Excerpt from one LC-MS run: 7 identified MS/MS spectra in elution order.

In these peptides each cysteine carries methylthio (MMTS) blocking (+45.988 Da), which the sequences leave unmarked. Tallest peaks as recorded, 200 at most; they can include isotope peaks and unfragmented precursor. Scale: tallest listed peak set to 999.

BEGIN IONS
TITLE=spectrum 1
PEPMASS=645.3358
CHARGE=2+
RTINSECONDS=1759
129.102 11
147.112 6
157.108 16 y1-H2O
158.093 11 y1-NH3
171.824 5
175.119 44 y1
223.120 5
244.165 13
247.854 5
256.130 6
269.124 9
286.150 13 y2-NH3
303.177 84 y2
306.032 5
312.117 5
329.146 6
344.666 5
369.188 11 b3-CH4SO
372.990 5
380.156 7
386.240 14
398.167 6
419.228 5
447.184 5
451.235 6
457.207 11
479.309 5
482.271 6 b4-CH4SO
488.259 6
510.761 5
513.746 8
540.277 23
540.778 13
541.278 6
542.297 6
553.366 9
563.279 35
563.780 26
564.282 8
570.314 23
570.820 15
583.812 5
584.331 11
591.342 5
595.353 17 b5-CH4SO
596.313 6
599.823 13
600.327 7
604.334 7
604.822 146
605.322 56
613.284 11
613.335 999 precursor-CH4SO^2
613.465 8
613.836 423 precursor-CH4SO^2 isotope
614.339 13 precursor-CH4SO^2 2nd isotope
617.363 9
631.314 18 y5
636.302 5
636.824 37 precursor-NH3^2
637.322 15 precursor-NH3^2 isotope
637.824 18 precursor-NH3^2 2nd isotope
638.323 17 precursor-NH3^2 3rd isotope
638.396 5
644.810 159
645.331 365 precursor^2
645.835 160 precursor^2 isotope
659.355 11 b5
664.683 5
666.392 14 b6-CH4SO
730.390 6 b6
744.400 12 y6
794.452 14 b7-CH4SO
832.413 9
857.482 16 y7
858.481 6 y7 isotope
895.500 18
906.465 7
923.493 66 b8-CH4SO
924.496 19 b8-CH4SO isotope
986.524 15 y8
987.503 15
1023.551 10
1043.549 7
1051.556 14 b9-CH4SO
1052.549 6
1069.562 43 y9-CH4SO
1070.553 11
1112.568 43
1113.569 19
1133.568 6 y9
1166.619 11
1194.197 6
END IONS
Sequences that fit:
1) RM(ox)ELIAQEQR, probability 0.90
Modified residues: oxidation on M2
Precursor mass error: +1.0 ppm
Share of listed intensity explained: 73%
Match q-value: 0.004
Protein's organism: Marchantia polymorpha
Observed mass: 1288.657 Da

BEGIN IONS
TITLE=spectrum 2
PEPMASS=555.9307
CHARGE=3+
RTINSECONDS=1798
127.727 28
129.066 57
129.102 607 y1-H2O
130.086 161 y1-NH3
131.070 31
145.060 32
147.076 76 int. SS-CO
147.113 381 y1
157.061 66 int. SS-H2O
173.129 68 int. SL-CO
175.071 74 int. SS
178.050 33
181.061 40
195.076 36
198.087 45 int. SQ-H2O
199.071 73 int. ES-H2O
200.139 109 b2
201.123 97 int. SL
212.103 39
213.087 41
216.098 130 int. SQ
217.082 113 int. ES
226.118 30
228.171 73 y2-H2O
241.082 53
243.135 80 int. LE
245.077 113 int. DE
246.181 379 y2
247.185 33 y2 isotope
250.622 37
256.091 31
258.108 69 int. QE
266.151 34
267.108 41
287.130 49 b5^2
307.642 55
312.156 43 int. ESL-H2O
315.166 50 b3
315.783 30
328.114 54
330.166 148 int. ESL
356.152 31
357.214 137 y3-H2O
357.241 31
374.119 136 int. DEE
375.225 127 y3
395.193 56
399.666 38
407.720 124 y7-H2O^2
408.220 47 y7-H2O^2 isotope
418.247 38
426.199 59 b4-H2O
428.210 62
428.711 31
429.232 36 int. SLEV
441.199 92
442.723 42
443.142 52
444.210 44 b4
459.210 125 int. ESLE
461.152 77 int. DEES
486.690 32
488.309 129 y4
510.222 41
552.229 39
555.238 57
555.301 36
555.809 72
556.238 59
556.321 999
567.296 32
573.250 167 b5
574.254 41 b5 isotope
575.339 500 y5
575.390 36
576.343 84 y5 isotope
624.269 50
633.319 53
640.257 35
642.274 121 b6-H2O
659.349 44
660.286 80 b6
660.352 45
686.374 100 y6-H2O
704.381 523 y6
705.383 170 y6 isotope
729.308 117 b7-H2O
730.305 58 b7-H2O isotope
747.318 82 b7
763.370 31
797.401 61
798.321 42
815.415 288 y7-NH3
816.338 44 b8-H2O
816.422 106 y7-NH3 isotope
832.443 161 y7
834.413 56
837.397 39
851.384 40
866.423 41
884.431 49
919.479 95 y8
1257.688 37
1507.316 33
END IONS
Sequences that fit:
1) AKDEESSSQESLEVK, probability 0.99
Modified residues: none
Precursor mass error: -2.3 ppm
Share of listed intensity explained: 68%
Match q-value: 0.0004
Protein's organism: Marchantia polymorpha
Observed mass: 1664.770 Da

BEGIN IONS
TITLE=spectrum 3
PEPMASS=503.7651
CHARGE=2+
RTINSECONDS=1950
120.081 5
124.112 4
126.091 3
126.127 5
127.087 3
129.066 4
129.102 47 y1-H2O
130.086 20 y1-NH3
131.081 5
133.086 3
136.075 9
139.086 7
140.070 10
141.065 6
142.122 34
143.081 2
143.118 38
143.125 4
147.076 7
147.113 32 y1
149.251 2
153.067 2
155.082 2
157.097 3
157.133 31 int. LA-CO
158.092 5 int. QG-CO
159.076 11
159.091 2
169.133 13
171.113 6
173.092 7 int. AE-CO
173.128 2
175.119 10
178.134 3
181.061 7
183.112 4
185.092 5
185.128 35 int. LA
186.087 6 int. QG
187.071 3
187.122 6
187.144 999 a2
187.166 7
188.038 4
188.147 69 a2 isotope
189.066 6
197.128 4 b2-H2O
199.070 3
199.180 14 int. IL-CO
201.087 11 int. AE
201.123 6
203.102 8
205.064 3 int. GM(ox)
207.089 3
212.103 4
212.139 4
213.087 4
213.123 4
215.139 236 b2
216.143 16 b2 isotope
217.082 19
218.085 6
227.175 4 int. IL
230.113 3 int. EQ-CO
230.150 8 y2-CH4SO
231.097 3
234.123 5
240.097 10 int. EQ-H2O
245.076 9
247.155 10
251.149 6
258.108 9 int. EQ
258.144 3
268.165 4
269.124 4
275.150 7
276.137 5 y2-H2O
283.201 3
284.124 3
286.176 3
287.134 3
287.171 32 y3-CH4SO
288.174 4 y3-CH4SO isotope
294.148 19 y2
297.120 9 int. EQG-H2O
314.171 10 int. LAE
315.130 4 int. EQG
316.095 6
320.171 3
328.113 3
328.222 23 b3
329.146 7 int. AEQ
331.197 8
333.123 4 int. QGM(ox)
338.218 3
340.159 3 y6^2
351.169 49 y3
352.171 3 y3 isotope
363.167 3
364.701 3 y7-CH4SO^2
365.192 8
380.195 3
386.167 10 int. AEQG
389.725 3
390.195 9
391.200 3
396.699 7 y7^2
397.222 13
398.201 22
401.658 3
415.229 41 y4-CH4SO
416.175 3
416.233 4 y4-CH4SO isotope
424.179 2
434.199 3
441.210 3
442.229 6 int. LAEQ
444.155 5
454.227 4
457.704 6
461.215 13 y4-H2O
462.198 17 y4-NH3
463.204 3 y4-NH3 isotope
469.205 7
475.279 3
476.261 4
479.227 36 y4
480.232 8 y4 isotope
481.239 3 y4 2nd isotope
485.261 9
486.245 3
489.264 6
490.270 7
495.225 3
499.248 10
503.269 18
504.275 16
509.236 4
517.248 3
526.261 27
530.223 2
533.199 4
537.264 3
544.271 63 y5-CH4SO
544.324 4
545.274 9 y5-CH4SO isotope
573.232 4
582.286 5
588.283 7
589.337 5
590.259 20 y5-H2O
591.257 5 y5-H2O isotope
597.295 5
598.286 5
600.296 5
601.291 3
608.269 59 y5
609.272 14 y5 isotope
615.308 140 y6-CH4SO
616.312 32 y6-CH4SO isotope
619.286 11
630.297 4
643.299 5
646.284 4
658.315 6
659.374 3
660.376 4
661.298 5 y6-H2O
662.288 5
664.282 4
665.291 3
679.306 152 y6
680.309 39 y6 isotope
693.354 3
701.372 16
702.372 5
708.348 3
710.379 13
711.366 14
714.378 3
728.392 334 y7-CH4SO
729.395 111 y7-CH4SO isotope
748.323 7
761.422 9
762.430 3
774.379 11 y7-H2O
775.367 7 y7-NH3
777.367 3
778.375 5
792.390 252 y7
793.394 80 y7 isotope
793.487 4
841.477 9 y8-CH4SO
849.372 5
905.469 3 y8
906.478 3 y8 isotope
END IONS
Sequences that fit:
1) TILAEQGM(ox)K, probability 0.99
Modified residues: oxidation on M8
Precursor mass error: -0.8 ppm
Share of listed intensity explained: 80%
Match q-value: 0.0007
Protein's organism: Marchantia polymorpha
Observed mass: 1005.516 Da

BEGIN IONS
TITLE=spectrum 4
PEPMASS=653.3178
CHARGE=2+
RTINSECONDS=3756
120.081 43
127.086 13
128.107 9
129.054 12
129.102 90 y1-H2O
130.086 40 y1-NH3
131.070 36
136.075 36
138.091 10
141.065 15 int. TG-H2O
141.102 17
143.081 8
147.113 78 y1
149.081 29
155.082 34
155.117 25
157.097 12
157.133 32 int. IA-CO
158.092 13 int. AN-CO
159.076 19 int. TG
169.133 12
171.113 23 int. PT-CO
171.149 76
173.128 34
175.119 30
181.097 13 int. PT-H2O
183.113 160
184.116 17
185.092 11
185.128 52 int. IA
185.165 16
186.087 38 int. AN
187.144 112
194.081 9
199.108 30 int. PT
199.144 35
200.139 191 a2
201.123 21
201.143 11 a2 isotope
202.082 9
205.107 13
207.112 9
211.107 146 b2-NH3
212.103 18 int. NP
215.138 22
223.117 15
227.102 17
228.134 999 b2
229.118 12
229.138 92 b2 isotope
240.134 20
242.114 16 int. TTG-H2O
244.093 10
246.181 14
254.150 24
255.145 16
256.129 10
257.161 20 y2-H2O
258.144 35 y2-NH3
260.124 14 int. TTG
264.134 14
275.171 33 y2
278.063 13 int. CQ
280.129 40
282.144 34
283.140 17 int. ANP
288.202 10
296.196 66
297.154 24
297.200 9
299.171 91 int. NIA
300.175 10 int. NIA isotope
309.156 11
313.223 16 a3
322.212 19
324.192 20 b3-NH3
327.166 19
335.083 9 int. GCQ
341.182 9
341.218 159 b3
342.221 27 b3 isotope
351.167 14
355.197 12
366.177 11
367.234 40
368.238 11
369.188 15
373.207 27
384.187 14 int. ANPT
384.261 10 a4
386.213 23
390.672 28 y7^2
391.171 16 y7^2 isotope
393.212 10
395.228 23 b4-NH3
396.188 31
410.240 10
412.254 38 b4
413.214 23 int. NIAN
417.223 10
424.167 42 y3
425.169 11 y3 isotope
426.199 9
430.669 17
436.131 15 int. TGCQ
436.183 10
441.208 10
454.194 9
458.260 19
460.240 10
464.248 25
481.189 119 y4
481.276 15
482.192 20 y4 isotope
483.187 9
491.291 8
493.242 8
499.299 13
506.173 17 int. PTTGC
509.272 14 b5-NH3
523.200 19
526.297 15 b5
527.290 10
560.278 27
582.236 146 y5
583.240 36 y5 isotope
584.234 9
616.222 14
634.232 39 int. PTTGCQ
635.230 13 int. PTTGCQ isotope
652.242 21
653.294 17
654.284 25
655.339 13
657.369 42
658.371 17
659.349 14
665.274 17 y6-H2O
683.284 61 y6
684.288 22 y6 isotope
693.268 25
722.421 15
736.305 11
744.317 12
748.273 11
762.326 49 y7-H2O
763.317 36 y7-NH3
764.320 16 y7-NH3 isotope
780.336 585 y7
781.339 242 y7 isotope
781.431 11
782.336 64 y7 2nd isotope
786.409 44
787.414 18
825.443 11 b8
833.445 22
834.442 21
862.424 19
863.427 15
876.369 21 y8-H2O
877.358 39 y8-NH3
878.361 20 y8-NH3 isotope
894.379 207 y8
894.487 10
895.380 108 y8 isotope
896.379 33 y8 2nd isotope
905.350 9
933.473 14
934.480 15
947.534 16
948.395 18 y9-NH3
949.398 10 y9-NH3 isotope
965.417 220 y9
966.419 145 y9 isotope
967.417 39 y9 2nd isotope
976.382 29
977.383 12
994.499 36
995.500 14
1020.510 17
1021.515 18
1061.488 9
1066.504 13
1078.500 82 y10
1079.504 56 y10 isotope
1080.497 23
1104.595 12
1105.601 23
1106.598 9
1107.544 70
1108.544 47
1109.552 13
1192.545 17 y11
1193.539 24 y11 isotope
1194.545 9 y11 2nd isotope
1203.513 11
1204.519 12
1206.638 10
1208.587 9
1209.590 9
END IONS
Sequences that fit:
1) LNIANPTTGCQK, probability 0.99
Modified residues: only the fixed ones
Precursor mass error: -0.5 ppm
Share of listed intensity explained: 67%
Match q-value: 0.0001
Observed mass: 1304.621 Da

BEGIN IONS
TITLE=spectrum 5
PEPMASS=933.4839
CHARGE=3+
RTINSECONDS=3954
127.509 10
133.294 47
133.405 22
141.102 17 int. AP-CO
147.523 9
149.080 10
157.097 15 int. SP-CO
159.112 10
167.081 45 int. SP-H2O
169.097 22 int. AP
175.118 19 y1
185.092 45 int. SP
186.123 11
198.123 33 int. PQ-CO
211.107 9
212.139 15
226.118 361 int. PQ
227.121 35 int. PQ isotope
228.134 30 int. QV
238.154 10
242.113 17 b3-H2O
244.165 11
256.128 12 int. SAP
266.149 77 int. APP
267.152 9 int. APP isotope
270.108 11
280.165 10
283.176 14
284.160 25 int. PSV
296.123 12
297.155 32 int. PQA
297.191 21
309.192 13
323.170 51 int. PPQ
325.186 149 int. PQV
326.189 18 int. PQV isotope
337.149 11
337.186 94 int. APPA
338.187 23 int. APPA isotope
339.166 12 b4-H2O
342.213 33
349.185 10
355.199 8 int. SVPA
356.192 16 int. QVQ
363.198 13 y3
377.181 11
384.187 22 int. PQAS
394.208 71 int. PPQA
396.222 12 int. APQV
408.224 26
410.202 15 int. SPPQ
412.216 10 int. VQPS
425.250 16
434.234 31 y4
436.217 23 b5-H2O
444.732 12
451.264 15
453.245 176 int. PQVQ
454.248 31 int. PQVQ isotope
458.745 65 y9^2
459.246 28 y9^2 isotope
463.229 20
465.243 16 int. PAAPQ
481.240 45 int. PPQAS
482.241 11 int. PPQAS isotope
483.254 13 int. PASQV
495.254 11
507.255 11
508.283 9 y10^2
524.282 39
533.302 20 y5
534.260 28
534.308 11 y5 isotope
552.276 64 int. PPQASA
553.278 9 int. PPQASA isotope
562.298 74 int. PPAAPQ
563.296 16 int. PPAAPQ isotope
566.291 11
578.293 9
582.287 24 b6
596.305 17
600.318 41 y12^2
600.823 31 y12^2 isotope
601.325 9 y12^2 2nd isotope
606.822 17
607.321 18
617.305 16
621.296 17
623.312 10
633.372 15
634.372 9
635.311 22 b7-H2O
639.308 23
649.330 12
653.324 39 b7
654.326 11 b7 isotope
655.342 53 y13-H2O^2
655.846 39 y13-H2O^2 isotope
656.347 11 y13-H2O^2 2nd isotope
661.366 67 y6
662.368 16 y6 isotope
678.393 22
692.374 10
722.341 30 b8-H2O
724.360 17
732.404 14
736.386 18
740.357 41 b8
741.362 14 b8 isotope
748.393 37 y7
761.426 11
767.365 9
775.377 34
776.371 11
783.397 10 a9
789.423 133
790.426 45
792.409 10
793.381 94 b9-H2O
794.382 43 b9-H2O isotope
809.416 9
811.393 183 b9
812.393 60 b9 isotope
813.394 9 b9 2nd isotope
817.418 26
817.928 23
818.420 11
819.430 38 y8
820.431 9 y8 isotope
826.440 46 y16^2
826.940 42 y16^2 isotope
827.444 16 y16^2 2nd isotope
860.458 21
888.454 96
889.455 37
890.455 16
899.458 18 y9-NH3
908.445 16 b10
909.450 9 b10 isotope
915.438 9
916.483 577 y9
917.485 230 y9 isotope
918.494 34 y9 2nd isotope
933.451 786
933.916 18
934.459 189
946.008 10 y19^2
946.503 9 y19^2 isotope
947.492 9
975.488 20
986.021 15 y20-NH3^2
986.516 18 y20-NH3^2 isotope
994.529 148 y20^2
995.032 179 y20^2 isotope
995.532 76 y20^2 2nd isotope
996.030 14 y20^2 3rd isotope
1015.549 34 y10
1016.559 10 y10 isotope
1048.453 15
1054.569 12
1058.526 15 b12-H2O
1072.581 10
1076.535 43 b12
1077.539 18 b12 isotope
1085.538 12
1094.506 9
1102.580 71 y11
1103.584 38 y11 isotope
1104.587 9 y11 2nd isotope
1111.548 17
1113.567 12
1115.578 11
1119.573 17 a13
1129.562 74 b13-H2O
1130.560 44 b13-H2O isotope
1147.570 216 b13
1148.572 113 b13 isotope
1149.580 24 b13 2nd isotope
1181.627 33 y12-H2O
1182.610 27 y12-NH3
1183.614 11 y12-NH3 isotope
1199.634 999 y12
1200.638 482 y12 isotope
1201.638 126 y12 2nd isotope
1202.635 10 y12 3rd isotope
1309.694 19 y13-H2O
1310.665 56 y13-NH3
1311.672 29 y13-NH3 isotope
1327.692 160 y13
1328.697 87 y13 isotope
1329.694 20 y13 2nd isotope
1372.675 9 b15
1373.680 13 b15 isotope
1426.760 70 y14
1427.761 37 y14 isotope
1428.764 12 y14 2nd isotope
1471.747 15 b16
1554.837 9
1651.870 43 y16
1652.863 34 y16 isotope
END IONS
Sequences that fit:
1) ATSPPQASAPPAAPQVQPSVPASQVASTR, probability 0.99
Modified residues: none
Precursor mass error: -2.1 ppm
Share of listed intensity explained: 76%
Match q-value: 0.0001
Observed mass: 2797.430 Da

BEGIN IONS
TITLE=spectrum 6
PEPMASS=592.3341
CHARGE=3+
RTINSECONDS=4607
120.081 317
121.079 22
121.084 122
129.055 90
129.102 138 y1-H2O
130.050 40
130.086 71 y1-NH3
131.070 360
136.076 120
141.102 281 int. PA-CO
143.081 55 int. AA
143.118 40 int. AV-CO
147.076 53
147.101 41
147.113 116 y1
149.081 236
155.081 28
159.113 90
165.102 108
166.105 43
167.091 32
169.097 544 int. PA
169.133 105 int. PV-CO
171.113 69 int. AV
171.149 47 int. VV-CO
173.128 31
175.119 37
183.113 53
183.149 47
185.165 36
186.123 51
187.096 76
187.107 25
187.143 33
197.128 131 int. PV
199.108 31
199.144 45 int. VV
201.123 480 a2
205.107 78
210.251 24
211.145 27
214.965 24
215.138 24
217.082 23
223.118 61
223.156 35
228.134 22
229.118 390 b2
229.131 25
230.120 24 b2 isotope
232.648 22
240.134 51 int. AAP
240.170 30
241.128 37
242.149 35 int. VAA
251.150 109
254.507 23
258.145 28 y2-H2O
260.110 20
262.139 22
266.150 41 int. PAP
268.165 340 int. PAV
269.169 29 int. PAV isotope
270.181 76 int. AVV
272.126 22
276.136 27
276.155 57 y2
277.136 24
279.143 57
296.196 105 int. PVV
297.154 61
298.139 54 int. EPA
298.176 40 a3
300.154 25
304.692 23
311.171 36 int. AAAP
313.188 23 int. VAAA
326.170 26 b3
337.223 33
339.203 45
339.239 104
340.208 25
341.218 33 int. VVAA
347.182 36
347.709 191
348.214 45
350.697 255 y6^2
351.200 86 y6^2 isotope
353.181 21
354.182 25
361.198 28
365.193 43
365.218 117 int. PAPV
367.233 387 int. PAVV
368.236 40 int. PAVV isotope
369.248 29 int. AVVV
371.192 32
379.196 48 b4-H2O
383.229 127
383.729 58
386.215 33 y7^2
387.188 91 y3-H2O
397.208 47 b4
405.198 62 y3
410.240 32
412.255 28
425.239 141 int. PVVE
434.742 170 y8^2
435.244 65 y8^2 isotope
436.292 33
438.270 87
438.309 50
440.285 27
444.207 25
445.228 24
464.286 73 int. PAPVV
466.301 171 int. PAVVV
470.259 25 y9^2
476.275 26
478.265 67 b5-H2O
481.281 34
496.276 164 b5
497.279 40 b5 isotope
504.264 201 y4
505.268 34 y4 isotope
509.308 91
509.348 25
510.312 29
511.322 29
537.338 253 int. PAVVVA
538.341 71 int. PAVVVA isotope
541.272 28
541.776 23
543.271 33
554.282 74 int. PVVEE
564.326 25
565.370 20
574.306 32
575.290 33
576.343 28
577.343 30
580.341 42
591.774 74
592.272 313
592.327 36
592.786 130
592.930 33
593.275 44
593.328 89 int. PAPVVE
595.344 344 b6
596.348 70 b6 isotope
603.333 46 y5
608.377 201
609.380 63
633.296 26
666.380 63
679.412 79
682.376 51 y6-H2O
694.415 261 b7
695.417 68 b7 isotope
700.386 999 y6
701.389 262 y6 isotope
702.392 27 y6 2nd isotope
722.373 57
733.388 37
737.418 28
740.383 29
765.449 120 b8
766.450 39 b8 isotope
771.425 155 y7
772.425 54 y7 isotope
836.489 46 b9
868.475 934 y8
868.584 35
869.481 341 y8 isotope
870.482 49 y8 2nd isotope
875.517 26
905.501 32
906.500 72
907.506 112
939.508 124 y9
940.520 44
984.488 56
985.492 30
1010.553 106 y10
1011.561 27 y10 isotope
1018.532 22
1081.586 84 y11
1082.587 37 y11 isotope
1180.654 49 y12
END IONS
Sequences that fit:
1) VEPAVVVAAAPAPVVEEK, probability 0.99
Modified residues: none
Precursor mass error: -4.0 ppm
Share of listed intensity explained: 63%
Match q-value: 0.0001
Protein's organism: Marchantia polymorpha
Observed mass: 1773.980 Da

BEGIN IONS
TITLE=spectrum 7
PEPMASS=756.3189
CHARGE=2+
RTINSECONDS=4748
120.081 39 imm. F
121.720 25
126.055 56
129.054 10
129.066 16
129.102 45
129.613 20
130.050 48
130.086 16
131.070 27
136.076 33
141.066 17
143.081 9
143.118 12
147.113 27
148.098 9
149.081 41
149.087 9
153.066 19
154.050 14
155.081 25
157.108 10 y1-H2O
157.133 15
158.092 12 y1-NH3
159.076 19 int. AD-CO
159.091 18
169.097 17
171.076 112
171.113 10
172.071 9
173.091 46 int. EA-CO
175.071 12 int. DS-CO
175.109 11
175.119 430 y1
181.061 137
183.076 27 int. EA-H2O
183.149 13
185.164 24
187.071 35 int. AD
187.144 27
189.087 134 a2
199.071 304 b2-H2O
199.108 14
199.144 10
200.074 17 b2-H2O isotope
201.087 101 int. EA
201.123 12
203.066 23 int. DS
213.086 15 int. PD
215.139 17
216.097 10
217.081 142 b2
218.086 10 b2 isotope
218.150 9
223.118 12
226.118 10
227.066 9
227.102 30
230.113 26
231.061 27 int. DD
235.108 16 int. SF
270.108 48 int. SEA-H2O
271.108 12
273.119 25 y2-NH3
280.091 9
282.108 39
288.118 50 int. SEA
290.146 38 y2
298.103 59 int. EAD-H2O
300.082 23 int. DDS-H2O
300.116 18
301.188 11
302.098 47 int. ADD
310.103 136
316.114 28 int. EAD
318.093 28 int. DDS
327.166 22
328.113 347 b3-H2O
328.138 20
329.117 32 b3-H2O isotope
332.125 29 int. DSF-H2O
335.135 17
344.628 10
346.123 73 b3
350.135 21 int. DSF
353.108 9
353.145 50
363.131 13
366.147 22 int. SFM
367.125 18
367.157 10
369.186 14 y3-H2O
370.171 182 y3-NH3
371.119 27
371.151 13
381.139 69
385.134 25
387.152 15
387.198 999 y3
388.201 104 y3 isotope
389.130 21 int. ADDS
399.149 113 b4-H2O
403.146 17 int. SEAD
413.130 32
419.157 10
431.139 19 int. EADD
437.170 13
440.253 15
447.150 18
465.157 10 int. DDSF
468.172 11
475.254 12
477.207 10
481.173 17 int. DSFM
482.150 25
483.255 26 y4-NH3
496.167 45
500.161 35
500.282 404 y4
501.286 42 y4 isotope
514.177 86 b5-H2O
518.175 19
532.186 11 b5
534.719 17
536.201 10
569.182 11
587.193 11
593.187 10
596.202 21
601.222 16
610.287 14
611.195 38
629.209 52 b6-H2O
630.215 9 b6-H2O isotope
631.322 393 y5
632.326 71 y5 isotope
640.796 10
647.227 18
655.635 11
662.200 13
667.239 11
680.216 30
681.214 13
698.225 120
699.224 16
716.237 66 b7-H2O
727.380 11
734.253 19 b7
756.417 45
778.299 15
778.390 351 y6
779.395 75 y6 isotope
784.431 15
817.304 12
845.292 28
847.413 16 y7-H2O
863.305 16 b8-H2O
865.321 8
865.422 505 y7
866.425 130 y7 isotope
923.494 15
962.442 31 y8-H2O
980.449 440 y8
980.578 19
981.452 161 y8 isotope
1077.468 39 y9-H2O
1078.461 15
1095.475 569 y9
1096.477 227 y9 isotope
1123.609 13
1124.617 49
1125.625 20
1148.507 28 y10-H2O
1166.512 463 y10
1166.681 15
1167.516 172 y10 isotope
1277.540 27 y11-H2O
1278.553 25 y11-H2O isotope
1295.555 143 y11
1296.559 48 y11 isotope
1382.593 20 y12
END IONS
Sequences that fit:
1) ESEADDSFMLPDR, probability 0.99
Modified residues: none
Precursor mass error: -0.9 ppm
Share of listed intensity explained: 77%
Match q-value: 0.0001
Protein's organism: Marchantia polymorpha
Observed mass: 1510.623 Da

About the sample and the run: Species: Marchantia polymorpha. Enzyme used for proteolysis: trypsin. Fragmentation was carried out by HCD, with Orbitrap Exploris 480 as the instrument.